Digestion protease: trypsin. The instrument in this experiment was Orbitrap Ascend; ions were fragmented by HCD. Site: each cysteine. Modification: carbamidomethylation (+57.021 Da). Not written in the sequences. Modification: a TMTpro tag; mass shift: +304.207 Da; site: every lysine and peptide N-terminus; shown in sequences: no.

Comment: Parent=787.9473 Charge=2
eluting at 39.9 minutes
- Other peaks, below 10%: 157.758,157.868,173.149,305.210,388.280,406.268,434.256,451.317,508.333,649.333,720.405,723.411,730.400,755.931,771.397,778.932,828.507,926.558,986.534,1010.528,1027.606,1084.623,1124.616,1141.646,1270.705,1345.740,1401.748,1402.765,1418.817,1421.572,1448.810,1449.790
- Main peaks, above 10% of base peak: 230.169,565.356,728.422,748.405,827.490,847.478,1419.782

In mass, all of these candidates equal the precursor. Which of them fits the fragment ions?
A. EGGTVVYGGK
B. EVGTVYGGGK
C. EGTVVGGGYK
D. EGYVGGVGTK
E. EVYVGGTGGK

EGGTVVYGGK, listed as A.

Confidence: almost certain, 99%
Peak identities: cleaved tag (305.210) | b1 (434.256) | y1 (451.317) | y2 (508.333) | y3 (565.356) | y4 (728.422) | b5-H2O (730.400) | b5 (748.405) | y5 (827.490) | b6 (847.478) | y6 (926.558) | y7 (1027.606) | y8 (1084.623) | y9-NH3 (1124.616) | y9 (1141.646)